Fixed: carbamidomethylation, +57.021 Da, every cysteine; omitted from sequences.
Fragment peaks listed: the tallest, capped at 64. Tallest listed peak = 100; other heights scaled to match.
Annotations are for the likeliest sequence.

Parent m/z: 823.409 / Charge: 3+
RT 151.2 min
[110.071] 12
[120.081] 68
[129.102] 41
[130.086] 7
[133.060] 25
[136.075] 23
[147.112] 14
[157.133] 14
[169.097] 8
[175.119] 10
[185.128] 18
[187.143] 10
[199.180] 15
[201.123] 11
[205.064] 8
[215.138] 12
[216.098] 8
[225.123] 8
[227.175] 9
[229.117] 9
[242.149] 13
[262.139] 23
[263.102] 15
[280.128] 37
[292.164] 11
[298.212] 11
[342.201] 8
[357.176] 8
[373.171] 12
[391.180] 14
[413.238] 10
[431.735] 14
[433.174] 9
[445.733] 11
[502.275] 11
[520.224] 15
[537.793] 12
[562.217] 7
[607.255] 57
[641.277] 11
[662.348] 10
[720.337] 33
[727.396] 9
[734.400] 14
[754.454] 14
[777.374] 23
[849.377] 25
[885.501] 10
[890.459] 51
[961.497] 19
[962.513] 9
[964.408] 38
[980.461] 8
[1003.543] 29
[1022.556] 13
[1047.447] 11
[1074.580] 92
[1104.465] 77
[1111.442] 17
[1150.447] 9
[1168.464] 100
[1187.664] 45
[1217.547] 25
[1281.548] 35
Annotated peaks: nothing assigned
Sequence: no peptide assigned
Neutral mass: 2467.205 Da

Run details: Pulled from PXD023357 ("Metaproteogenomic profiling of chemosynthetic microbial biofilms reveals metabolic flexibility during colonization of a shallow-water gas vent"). The sample: organism: microbial mat metagenome (Epsilon- and Gammaproteobacteria); material: filamentous microbial biofilm; setting: shallow-water marine gas vent, about 3 m depth; extract: total protein, Laemmli buffer and urea, in-gel trypsin digest; method: label-free nanoLC-MS/MS, C18, Q Exactive HF, data-dependent acquisition. For digestion, trypsin was used.